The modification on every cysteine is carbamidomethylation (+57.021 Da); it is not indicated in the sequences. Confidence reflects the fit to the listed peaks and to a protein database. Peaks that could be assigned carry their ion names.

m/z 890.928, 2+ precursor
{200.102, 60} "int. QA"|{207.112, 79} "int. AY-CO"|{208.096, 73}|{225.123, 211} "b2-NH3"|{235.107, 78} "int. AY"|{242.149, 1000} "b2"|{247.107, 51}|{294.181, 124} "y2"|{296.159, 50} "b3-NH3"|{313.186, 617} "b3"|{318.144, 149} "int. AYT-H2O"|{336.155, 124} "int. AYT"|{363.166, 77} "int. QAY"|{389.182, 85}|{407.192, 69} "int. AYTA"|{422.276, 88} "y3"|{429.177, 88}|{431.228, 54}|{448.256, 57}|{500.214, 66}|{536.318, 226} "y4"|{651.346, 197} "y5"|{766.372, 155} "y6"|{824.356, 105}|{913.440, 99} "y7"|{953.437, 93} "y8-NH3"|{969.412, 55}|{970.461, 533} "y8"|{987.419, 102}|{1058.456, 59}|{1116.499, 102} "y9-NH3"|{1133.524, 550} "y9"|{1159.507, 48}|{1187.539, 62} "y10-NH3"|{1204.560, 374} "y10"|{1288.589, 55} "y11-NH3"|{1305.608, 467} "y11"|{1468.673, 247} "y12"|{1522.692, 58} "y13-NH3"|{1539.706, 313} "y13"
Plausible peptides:
1. LQAYTAYGFDDNKFK, probability 0.99
Modified residues: none; Molecular formula: C83H117N19O25; Cleavages seen: 12 of 14

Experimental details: The sample material stems from Flavobacterium johnsoniae UW101. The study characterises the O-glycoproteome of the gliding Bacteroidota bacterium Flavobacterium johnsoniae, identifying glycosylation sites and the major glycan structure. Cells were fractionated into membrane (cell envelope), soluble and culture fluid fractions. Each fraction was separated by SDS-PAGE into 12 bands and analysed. Sample conditions: strain: UW101; extract: SDS-PAGE gel bands, trypsin digest. Enzymatic digestion was performed using trypsin. Instrument used: Orbitrap Fusion Lumos.